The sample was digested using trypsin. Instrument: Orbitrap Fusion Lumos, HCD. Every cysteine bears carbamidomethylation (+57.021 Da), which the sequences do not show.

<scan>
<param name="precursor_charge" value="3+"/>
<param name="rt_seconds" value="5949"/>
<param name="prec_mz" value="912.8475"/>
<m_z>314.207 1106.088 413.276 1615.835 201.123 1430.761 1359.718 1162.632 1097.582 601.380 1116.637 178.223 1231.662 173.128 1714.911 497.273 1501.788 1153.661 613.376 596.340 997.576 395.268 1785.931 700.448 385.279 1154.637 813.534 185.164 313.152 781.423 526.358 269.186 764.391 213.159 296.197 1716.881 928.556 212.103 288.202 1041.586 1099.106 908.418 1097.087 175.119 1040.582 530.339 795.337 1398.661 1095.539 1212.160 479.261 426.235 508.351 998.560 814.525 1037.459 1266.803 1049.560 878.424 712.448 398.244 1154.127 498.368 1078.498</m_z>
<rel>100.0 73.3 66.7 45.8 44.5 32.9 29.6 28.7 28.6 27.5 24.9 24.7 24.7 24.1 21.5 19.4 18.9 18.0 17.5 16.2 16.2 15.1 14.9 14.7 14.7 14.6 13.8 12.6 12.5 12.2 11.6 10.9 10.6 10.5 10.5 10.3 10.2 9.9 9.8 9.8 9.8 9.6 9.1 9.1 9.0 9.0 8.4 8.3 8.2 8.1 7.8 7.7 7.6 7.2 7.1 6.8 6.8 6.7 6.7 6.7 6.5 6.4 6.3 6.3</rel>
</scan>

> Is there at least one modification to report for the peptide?
Yes. The peptide carries the following: a diglycine remnant of ubiquitin on K23.

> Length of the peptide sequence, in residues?
Its length is 25 residues.

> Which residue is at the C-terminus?
The residue is arginine (R).

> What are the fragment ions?
175.119 → y1 +R
288.202 → y2 +L
530.339 → y3 +K(gg)
601.380 → y4 +A
700.448 → y5 +V
813.534 → y6 +L
928.556 → y7 +D
1116.637 → y9 +ST
1231.662 → y10 +D
1359.718 → y11 +Q
1430.761 → y12 +A
1501.788 → y13 +A
1615.835 → y14 +N
1714.911 → y15 +V
1785.931 → y16 +A
1106.088 → y20++
1162.632 → y21++ +I
1212.160 → y22++ +V
201.123 → b2 +SL
314.207 → b3 +L
413.276 → b4 +V
526.358 → b5 +I
1097.087 → y20-H2O++
1097.582 → y20-NH3++
1154.127 → y21-NH3++
296.197 → b3-H2O
395.268 → b4-H2O
508.351 → b5-H2O
173.128 → a2
385.279 → a4
185.164 → internal-LV-CO
212.103 → internal-PN
213.159 → internal-LV
313.152 → internal-PNT
426.235 → internal-IPNT
497.273 → internal-PNTLA
596.340 → internal-PNTLAV
1154.637 → y21-NH3++ M+1

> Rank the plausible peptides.
SLLVIPNTLAVNAAQDSTDLVAK(gg)LR [firm]

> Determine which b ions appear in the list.
b2, b3, b4 and b5.